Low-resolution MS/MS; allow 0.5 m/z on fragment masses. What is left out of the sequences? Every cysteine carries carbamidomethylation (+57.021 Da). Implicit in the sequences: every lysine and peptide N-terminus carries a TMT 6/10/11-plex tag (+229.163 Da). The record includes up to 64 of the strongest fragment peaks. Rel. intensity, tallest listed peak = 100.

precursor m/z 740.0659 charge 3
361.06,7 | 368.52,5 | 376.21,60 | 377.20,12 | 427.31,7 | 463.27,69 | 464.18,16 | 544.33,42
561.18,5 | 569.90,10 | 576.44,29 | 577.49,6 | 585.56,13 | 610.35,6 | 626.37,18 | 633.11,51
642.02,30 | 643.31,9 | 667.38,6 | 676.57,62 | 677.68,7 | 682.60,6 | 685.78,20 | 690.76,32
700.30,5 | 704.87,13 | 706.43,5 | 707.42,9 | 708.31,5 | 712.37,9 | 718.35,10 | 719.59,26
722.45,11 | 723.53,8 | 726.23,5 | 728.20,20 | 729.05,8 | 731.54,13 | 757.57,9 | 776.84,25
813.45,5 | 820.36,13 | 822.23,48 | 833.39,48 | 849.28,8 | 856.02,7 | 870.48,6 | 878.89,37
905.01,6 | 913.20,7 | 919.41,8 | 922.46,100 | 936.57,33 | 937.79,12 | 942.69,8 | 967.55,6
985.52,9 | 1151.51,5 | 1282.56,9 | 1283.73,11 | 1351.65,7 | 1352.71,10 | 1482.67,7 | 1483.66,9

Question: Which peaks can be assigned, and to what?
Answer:
mz,ion
376.21,y1
377.20,y1+i
463.27,y2
464.18,y2+i
561.18,b3-NH3
576.44,y3
577.49,y3+i
585.56,b8²⁺
626.37,y9²⁺
633.11,b9-H2O²⁺
642.02,b9²⁺
676.57,b10-H2O²⁺
685.78,b10²⁺
707.42,b4
718.35,y4-H2O
820.36,b5
822.23,b12²⁺
878.89,b13²⁺
919.41,y6-NH3
922.46,b14²⁺
936.57,y6
967.55,b6
1151.51,b8-H2O
1282.56,b9
1351.65,b10-H2O
1482.67,b11

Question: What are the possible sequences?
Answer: QYGEIFDSISICLSK
Match probability: 0.99

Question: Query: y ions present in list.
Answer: y1, y2, y3, y6 and y9.

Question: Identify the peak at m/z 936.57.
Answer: Identity of m/z 936.57: y6 - the last 6 residues (SICLSK), charge 1+.